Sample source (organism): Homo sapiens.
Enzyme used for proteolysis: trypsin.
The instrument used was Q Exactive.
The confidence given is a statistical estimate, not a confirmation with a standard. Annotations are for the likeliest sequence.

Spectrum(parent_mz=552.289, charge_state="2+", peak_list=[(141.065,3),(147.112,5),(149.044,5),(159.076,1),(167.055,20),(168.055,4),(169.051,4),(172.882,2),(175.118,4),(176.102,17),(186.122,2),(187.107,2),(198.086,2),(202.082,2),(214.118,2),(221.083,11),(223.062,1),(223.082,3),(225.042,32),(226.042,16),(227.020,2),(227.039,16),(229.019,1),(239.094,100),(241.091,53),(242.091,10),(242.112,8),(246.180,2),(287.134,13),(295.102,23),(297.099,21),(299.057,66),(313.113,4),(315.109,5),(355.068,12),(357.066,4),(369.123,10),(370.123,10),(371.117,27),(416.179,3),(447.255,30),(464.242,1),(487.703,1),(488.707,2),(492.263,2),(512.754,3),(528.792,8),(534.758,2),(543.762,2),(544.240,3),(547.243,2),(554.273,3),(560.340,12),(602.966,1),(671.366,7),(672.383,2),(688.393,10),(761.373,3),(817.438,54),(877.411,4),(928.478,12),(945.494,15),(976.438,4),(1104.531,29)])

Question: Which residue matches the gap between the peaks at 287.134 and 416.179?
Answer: The separation is 129.045, consistent with glutamate (E) at residue mass 129.043.

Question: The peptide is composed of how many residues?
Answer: Its length is 9 residues.

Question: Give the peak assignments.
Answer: 147.11 y1, 246.18 y2, 447.26 y4, 560.34 y5, 688.39 y6, 817.44 y7, 945.49 y8, 159.08 b1, 287.13 b2, 416.18 b3, 544.24 b4, 671.37 y6-NH3, 928.48 y8-NH3, 464.24 y8-H2O++

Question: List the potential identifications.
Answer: [Carbamidomethyl]-TQEQISNVK
Certainty: very likely

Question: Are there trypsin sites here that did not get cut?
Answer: It has none.